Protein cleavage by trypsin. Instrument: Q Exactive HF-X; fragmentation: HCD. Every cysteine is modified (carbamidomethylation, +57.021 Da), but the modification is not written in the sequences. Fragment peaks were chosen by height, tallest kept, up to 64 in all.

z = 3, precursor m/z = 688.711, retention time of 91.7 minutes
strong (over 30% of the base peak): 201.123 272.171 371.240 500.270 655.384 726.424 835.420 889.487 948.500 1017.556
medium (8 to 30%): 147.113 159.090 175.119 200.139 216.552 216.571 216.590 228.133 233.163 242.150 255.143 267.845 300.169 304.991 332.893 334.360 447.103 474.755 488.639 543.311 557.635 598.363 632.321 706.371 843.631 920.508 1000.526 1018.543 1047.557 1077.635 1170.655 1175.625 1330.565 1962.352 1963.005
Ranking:
- KVSDLYELVQYAGNIVPR, 99%
Modifications: none
Elemental formula: C94H150N24O28
Theoretical neutral mass: 2063.1051 Da
Intensity explained: 67%
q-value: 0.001
Neutral mass: 2063.111 Da
Order not shown by the fragments: K1-L5, N14-I15
Interpreted peaks: 175.12 (y1); 200.14 (VQ-CO internal); 228.13 (VQ internal); 255.14 (y2-NH3); 272.17 (y2); 371.24 (y3); 474.76 (b8++); 543.31 (b5); 598.36 (y5); 655.38 (y6); 706.37 (b6); 726.42 (y7); 835.42 (b7); 889.49 (y8); 920.51 (a8); 948.50 (b8); 1000.53 (y9-NH3); 1017.56 (y9); 1047.56 (b9); 1175.63 (b10)